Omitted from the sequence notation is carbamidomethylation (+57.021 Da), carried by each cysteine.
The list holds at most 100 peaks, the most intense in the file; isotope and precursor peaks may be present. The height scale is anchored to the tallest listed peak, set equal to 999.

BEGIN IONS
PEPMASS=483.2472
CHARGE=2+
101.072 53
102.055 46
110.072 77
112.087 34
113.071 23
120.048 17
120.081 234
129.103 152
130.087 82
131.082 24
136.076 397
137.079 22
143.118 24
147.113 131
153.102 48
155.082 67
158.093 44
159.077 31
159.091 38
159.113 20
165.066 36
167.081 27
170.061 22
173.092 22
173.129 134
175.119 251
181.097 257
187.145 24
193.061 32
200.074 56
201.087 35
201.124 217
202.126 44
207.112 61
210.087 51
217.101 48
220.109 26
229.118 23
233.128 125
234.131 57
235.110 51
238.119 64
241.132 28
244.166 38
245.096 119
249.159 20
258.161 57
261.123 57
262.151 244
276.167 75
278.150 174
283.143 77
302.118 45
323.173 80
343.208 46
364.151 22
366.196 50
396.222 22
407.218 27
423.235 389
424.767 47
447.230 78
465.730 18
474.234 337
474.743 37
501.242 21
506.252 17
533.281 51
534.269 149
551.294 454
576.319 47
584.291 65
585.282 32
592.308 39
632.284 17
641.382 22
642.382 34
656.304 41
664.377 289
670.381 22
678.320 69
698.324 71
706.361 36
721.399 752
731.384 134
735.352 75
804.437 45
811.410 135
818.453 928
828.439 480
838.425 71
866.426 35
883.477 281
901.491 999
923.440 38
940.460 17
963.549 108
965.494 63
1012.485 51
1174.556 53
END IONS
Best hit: M[+15.9949]PGLQFTR (99%)
Elemental formula: C42H68N12O12S | Monoisotopic mass: 964.4800 Da | Mass error: -0.2 ppm | Bond coverage: 7 of 7 | Observed mass: 964.480 Da | Residues the ladder does not order: none
Peaks accounted for: 101.072 immonium Q, 112.087 immonium R-NH3, 120.048 a(1), 120.081 immonium F, 158.093 y(1)-NH3, 175.119 y(1), 181.097 b(2)-CH4SO, 217.101 a(2), 238.119 b(3)-CH4SO, 245.096 b(2), 276.167 y(2), 302.118 b(3), 396.222 int(PGLQ), 423.235 y(3), 533.281 y(4)-H2O, 534.269 y(4)-NH3, 551.294 y(4), 664.377 y(5), 721.399 y(6), 818.453 y(7), 965.494 prec

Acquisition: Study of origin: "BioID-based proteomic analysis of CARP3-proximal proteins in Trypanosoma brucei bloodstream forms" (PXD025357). Derived from Trypanosoma brucei. The sample: material: cells; time: bloodstream form. Enzyme used for proteolysis: trypsin. Note that the instrument was Q Exactive. Fragment peaks have been charge-reduced to 1+ wherever their charge could be determined.